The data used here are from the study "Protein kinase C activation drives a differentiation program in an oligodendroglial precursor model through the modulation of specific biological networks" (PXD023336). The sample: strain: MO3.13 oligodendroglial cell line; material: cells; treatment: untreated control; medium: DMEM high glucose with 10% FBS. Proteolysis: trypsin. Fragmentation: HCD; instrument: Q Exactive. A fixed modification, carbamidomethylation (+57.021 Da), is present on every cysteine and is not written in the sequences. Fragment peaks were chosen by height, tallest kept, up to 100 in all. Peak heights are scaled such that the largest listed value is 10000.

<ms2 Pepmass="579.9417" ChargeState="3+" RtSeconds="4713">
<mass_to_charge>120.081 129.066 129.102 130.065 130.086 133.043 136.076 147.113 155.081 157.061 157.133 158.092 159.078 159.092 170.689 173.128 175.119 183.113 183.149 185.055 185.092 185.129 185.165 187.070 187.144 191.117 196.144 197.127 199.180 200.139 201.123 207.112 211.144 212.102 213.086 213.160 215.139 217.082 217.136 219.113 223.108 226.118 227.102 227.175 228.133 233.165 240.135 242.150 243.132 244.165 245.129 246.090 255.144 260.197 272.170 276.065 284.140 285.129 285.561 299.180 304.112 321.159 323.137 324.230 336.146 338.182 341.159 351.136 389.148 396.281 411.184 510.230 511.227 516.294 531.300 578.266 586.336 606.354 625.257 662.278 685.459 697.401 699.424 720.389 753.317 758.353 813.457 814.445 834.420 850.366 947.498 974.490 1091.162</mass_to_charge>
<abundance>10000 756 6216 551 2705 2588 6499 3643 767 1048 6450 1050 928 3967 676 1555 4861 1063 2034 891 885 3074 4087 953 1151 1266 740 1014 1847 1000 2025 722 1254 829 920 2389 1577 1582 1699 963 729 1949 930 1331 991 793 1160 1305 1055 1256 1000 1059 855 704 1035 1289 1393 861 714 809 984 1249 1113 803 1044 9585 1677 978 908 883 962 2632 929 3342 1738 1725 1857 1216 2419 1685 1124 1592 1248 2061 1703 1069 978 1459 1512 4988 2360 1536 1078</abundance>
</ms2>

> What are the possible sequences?
1) SSEMNILIPQDGDYR, probability 99%

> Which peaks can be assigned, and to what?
[(136.076, "imm. Y"), (157.061, "b2-H2O"), (158.092, "y1-NH3"), (175.119, "y1"), (304.112, "b3"), (321.159, "y2-NH3"), (324.230, "internal-LIP"), (338.182, "y2"), (510.230, "y4"), (625.257, "y5"), (662.278, "b6"), (753.317, "y6"), (850.366, "y7")]

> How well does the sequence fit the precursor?
The computed m/z is 579.9419; the error is therefore -0.4 ppm.

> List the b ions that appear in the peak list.
b3 and b6.